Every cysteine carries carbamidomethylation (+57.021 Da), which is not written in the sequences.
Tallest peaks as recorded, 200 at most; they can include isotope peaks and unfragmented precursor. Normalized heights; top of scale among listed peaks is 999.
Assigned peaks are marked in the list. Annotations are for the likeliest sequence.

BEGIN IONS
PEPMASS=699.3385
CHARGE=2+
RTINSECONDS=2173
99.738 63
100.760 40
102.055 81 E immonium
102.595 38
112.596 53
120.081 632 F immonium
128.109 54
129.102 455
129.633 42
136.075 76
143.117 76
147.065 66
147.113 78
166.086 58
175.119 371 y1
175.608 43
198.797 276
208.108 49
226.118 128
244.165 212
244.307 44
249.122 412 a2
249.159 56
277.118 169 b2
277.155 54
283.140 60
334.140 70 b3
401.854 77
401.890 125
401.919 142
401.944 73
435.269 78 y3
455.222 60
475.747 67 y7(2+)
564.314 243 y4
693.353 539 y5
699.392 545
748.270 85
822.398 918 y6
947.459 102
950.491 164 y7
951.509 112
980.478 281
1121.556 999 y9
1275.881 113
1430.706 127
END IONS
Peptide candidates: {"FEGNKEEEFIR": "99%"}
Mods: none; Molecular formula: C62H92N16O21; Intensity explained: 55%; Backbone bonds with an ion: 8 of 10; Observed mass: 1396.662 Da; Residues whose order the peaks leave open: F1-E2, F9-I10

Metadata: Sample source (organism): Schistosoma mansoni. Protein digestion was performed with trypsin. Instrument | Q Exactive HF.